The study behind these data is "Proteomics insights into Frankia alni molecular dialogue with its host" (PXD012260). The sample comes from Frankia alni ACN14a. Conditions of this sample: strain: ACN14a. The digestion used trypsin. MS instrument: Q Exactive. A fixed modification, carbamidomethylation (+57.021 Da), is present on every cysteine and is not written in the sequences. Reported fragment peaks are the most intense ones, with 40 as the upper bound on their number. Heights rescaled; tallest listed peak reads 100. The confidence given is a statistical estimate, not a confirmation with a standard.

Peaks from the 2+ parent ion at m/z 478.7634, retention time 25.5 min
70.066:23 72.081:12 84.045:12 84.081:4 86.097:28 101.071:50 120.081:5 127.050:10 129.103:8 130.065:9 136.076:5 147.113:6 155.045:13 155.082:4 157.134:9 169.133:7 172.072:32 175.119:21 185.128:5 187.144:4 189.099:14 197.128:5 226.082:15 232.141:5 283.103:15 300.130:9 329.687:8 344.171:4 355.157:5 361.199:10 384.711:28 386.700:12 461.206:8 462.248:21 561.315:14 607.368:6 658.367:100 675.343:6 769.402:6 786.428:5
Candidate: LAPGASLDGR
Certainty: 90%
Chemical formula: C40H69N13O14 | Theoretical neutral mass: 955.5087 Da | Share of listed intensity explained: 19% | Bond coverage: 4 of 9 | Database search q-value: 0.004 | Order taken from the database: L1-A2, G4-D8
Peak assignments: 70.066: immonium P | 86.097: immonium L/I | 157.134: a2 | 175.119: y1 | 185.128: b2 | 232.141: y2 | 386.700: y8 2+ | 675.343: y7
Probable second peptide in the scan: GNQPVTWR, 2+, precursor 479.25. Ions: 172.072: b2 | 300.130: b3 | 361.199: y2 | 462.248: y3 | 561.315: y4 | 658.367: y5 | 786.428: y6